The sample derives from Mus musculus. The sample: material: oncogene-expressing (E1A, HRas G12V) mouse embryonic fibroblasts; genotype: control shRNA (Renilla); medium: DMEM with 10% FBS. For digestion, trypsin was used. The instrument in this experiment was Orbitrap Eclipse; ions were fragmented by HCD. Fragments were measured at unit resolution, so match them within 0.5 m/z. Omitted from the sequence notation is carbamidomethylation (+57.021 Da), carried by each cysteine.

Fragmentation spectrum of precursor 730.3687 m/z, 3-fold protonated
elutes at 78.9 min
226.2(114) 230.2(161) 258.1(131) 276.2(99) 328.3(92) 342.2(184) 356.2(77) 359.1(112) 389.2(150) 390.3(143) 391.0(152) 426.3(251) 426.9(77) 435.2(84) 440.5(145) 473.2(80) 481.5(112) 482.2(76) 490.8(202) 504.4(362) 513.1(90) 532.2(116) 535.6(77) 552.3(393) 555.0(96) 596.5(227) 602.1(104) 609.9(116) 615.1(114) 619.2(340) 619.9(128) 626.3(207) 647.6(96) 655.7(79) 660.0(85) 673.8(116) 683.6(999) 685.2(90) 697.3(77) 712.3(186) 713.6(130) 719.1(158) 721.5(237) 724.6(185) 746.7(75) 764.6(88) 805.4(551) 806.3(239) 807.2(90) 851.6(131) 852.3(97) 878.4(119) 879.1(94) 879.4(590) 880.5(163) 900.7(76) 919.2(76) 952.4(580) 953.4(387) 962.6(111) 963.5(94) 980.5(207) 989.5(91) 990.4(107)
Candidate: VREQLGPVTQEFWDN[Deamidated]LEK, probability 98%
Modified residues: deamidation on N15; Elemental formula: C98H149N25O32; Calculated mass: 2188.0800 Da; Matched intensity: 45%; Bond coverage: 11 of 17; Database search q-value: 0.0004; Protein's organism: Bos taurus; Residues whose order the peaks leave open: V1-L5, P7-V8, E17-K18
Ion assignments: 276.2 is y2 +EK; 389.2 is y3 +L; 504.4 is y4 +N[Deamidated]; 619.2 is y5 +D; 805.4 is y6 +W; 952.4 is y7 +F; 655.7 is y10²⁺ +TQE; 626.3 is b5; 342.2 is b6²⁺ +G; 879.4 is b8 +PV; 440.5 is b8²⁺; 980.5 is b9 +T; 490.8 is b9²⁺; 555.0 is b10²⁺ +Q; 258.1 is y2-H2O; 962.6 is b9-H2O; 724.6 is precursor-H2O³⁺; 806.3 is y6 M+1; 880.5 is b8 M+1; 953.4 is y7 M+1